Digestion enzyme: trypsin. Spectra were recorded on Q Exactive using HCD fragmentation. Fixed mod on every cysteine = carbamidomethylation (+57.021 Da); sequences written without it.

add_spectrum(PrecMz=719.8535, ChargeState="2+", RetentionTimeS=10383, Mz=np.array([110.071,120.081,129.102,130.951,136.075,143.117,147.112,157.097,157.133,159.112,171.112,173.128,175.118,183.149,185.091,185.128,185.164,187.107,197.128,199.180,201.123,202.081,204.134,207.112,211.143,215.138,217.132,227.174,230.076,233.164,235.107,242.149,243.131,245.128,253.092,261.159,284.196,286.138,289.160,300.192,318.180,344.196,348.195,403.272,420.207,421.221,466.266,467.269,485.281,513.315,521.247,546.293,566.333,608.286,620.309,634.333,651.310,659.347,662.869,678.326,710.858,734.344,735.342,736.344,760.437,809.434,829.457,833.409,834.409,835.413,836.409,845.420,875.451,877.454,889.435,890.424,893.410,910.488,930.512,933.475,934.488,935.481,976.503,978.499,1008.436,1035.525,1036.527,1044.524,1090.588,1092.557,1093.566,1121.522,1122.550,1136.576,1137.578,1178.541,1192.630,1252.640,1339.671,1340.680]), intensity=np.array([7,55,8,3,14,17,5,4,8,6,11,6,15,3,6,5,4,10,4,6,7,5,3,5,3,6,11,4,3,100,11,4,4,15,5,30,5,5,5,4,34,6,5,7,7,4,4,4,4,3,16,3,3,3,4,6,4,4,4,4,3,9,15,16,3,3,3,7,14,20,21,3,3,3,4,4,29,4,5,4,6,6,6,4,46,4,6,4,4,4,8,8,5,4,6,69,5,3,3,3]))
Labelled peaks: no ion series assigned
Interpretation: none found